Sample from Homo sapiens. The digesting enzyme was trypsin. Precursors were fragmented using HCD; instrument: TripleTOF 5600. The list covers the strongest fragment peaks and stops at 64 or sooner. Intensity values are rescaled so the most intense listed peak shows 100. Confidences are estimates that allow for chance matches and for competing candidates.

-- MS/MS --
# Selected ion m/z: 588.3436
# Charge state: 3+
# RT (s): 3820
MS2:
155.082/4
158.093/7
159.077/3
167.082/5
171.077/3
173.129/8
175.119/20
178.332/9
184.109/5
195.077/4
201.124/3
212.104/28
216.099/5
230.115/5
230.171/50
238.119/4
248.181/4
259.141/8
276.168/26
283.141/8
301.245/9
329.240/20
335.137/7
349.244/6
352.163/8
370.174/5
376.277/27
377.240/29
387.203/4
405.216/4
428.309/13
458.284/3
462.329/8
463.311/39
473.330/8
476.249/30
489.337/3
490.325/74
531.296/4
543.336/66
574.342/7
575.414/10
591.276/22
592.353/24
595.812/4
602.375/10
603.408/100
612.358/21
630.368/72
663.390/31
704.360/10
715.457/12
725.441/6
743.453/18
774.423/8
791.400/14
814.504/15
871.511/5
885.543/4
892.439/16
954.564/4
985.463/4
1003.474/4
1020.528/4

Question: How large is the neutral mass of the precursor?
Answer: Neutral mass: 1762.009 Da; formula: (m/z − 1.00728) × 3.

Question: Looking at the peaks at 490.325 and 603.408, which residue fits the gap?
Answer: The interval measures 113.083 and matches leucine or isoleucine (L/I), residue mass 113.084.

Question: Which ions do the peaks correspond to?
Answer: y1 = 376.277 | y2 = 463.311 | y3 = 592.353 | y4 = 663.390 | b1 = 377.240 | b2 = 490.325 | b3 = 603.408 | b5 = 814.504 | b6 = 885.543 | y3-H2O = 574.342 | y5-NH3 = 774.423 | b7-H2O = 954.564 | a1 = 349.244 | a2 = 462.329 | a3 = 575.414 | int(PNA) = 283.141 | int(PNAS) = 370.174 | intact tag = 230.171

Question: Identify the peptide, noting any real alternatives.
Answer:
#1 [TMT6plex]-FLIPNASQAESK[TMT6plex] - confident
Another precursor seems to contribute: [TMT6plex]-VVDSLQTSLDAETR, charge 3, m/z 588.32; its peaks: y1 = 175.119 | y2 = 276.168 | b2 = 428.309 | y4 = 476.249 | b3 = 543.336 | y5 = 591.276 | b4 = 630.368 | y6 = 704.360 | b5 = 743.453 | b6 = 871.511 | y8 = 892.439